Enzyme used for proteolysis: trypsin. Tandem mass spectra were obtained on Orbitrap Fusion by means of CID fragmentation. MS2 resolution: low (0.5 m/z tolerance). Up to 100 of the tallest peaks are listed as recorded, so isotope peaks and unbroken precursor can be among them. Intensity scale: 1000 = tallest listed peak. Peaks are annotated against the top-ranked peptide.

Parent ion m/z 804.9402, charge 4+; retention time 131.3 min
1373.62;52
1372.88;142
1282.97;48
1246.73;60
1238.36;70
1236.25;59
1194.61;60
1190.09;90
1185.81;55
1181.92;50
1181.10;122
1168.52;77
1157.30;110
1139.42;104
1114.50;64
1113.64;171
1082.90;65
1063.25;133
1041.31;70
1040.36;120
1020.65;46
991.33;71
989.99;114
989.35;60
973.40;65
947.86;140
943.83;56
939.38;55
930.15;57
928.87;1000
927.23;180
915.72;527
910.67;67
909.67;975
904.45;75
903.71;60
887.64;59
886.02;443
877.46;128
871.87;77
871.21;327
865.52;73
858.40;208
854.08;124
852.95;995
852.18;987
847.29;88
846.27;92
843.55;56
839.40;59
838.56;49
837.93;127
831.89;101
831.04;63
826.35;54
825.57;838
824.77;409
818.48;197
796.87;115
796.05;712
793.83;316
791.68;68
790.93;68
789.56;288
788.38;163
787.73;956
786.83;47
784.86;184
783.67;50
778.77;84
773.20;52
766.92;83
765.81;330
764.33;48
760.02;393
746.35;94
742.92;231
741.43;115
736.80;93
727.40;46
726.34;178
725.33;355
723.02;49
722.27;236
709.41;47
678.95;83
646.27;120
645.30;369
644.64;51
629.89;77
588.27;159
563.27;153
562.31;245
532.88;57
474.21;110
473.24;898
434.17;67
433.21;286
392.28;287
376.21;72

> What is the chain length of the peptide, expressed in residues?
The peptide is 24 residues long.

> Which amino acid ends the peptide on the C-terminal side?
Lysine (K).

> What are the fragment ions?
376.21 → y1
473.24 → y2
588.27 → y3
645.30 → y4
746.35 → y5
904.45 → y7
783.67 → b3
392.28 → b3++
532.88 → b6++
760.02 → b10++
852.95 → b12++
909.67 → b13++
989.99 → b14++
1063.25 → b15++
1113.64 → b16++
1157.30 → b17++
1185.81 → b18++
1236.25 → b19++
1372.88 → b22++
474.21 → y2 M+1
646.27 → y4 M+1

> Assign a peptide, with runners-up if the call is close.
[TMT6plex]-K[TMT6plex]PVPPSPEDLSVIC[Carbamidomethyl]FTSGTTGDPK[TMT6plex]
Confidence in the match: 0.99